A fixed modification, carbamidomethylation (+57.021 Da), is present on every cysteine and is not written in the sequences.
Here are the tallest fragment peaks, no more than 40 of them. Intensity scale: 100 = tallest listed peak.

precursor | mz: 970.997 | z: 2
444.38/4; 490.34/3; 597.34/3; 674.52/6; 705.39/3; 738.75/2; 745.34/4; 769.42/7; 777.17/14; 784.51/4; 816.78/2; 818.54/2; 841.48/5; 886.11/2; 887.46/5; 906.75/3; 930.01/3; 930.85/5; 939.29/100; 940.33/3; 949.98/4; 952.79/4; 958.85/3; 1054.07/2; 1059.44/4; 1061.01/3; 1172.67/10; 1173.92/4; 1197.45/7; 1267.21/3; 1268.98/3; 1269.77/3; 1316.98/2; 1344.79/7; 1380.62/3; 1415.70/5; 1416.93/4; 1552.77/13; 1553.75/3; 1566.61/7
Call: IM[Oxidation]KHAGDLTAAAALADEAR
P(correct): 0.99
Share of listed intensity explained: 37% | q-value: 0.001 | Residues whose order the peaks leave open: I1-K3, G6-D7, T9-A10, E17-R19
Fragment assignments:
777.17	y16 2+
1552.77	y16
1172.67	y12
1344.79	y14
769.42	b7
1566.61	b16
674.52	y6
887.46	y9
1415.70	y15
1059.44	y11
745.34	y7
444.38	y9 2+
1269.77	y13-H2O
1380.62	b14
1553.75	y16 iso1
597.34	b5
490.34	y4

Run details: The specimen is from Arabidopsis thaliana. Sample details: material: leaf; time: 6 weeks after germination; medium: soil, short-day; extract: Strep-Tactin XT affinity pull-down eluate. The peptides result from digestion with trypsin. For these measurements the instrument was Q Exactive HF and fragmentation was done by CID. Fragment m/z values are accurate only to about 0.5.